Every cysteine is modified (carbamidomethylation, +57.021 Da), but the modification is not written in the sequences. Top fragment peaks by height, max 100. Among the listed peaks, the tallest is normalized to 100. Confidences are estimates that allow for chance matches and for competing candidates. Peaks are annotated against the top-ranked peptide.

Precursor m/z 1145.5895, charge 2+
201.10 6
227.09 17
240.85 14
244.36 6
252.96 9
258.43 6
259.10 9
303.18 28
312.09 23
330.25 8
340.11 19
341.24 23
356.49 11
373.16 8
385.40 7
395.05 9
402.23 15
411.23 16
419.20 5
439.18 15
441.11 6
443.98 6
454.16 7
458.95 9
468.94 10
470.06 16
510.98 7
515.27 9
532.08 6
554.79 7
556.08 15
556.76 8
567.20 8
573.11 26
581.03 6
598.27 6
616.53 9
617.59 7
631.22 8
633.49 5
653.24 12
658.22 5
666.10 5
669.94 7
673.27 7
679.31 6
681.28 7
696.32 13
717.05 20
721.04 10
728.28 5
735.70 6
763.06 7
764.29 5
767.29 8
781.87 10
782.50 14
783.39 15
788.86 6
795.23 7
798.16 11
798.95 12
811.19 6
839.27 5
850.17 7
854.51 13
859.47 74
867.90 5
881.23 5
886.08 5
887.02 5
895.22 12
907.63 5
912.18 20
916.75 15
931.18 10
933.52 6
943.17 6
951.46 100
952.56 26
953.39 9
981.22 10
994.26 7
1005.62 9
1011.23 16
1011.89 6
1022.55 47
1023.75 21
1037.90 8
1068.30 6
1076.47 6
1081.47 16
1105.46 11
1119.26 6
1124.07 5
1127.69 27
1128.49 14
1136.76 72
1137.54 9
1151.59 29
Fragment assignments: 303.18 y(2) +KR, 402.23 y(3) +V, 515.27 y(4) +I, 854.51 y(7) +HTT, 951.46 y(8) +P, 1022.55 y(9) +A, 1151.59 y(10) +E, 859.47 y(15)++, 981.22 y(17)++ +EN, 201.10 b(2) +EA, 458.95 b(4) +EE, 573.11 b(5) +N, 912.18 b(8) +PEL, 1011.23 b(9) +V, 598.27 y(5)-H2O, 933.52 y(8)-H2O, 312.09 b(3)-H2O, 441.11 b(4)-H2O, 556.08 b(5)-NH3, 653.24 b(6)-NH3, 895.22 b(8)-NH3, 994.26 b(9)-NH3, 1136.76 prec-H2O++, 952.56 y(8) 13C
Interpretation: EAEENPELVQEAPHTTIVKR
Reliability: firm, 99%
Chemical formula: C98H160N28O35; Calculated mass: 2289.1601 Da; Precursor mass error: +1.9 ppm; Share of listed intensity explained: 45%; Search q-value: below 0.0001; Protein: Probable glycine dehydrogenase (decarboxylating) subunit 2 (gcvPB, P54377); Location: 450-469; Species: Bacillus subtilis

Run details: The sample analysed here came from Bacillus subtilis subsp. subtilis NCIB 3610 = ATCC 6051 = DSM 10. Sample conditions: strain: NCIB 3610; material: pellicle biofilm cells; time: 32 h. The protease here was trypsin. Peptide fragmentation: HCD. Fragment m/z values are accurate only to about 0.5.